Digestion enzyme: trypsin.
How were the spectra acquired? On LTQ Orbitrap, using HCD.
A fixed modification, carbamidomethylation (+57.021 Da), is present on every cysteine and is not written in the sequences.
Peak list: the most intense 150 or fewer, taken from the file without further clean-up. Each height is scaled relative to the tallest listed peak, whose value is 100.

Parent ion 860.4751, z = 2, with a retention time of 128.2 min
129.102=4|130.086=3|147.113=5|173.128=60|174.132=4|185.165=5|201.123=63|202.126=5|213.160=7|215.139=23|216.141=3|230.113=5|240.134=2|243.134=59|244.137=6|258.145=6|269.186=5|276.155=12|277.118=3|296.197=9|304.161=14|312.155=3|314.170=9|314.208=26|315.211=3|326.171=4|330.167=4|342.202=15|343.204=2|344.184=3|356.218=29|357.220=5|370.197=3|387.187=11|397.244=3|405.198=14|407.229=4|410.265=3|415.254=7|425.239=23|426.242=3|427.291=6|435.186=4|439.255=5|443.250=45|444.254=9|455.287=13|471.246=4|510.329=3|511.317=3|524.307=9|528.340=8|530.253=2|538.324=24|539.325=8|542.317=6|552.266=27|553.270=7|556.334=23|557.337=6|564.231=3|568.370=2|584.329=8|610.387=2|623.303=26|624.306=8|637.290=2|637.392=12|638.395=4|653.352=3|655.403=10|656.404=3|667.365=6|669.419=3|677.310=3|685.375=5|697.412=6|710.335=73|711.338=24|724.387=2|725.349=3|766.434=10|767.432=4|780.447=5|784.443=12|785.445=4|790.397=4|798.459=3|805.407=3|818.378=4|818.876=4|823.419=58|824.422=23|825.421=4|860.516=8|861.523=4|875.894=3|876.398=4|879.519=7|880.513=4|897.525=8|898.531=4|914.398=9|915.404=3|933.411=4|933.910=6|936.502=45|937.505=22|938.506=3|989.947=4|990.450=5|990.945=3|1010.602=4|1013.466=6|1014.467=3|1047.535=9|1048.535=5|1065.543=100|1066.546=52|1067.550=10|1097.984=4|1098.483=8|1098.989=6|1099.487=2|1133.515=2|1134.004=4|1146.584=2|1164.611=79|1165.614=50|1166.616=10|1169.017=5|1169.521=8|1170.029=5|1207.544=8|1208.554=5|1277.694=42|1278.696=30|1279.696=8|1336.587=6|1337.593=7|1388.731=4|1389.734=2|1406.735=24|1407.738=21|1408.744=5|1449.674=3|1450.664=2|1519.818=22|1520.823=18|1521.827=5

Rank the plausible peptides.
{"TVLELVELISAFEEK": "99%"}

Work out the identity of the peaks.
y1-H2O 129.102 | y1-NH3 130.086 | y1 147.113 | a2 173.128 | a2+i 174.132 | int VL-CO 185.165 | b2 201.123 | b2+i 202.126 | int VL 213.160 | int LE-CO 215.139 | int LE-CO+i 216.141 | int LE 243.134 | int LE+i 244.137 | y2-H2O 258.145 | y2 276.155 | int FE 277.118 | b3-H2O 296.197 | b3 314.208 | b3+i 315.211 | int VLE 342.202 | int VLE+i 343.204 | int LEL 356.218 | int LEL+i 357.220 | y3-H2O 387.187 | y3 405.198 | a4 415.254 | b4-H2O 425.239 | b4-H2O+i 426.242 | int SAFE 435.186 | b4 443.250 | b4+i 444.254 | int VLEL 455.287 | int ELVE 471.246 | a5 528.340 | b5-H2O 538.324 | b5-H2O+i 539.325 | y4 552.266 | y4+i 553.270 | b5 556.334 | b5+i 557.337 | y5 623.303 | y5+i 624.306 | b6-H2O 637.392 | b6-H2O+i 638.395 | b6 655.403 | b6+i 656.404 | y6 710.335 | y6+i 711.338 | b7-H2O 766.434 | b7-H2O+i 767.432 | b7 784.443 | b7+i 785.445 | y7-H2O 805.407 | y7 823.419 | y7+i 824.422 | y7+2i 825.421 | b8-H2O 879.519 | b8 897.525 | b8+i 898.531 | y8 936.502 | y8+i 937.505 | y8+2i 938.506 | y9-H2O 1047.535 | y9-H2O+i 1048.535 | y9 1065.543 | y9+i 1066.546 | y9+2i 1067.550 | y10 1164.611 | y10+i 1165.614 | y10+2i 1166.616 | y11 1277.694 | y11+i 1278.696 | y11+2i 1279.696 | y12-H2O 1388.731 | y12-H2O+i 1389.734 | y12 1406.735 | y12+i 1407.738 | y12+2i 1408.744 | y13 1519.818 | y13+i 1520.823 | y13+2i 1521.827

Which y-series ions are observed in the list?
y1, y2, y3, y4, y5, y6, y7, y8, y9, y10, y11, y12 and y13.